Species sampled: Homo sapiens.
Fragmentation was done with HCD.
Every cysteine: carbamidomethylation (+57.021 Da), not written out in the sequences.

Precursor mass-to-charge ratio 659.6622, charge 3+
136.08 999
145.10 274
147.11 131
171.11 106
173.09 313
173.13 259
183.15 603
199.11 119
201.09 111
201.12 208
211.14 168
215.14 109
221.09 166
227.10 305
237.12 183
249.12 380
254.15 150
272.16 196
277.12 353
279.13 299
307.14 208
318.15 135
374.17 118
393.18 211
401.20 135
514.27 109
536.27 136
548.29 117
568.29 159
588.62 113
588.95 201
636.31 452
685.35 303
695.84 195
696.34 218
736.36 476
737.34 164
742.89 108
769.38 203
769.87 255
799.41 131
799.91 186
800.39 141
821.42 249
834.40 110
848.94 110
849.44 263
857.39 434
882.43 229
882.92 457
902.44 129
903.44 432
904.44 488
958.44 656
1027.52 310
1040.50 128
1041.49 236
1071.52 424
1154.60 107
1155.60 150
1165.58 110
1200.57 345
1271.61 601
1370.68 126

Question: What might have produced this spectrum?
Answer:
1) ATYGITVAELTGDHQLCK: 0.99

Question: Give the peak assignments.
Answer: imm Y = 136.08 | y8 = 958.44 | y11 = 1271.61 | y13++ = 736.36 | y11++ = 636.31 | y7 = 857.39 | y9 = 1071.52 | y10 = 1200.57 | b2 = 173.09 | y5 = 685.35 | a2 = 145.10 | internal-TV-CO = 173.13 | y15++ = 821.42 | b4 = 393.18 | internal-TV = 201.12 | y2 = 307.14 | internal-GIT = 272.16 | internal-YG = 221.09 | internal-GIT-H2O = 254.15 | y9++ = 536.27 | internal-TVAE = 401.20 | b3-H2O = 318.15 | y1 = 147.11 | y12 = 1370.68 | y4 = 548.29 | internal-AE = 201.09 | internal-IT = 215.14 | internal-GI = 171.11

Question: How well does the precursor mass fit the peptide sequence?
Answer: The mass error is -1.3 ppm, as the calculated m/z is 659.6631.

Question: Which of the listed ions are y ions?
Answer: y1, y2, y4, y5, y7, y8, y9, y10, y11, y12, y13 and y15.

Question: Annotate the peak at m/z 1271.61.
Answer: For m/z 1271.61, the assignment is y11: the last 11 residues (AELTGDHQLCK), charge 1+.

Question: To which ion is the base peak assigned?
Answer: mz=136.08; ion=imm Y; description=the immonium ion of tyrosine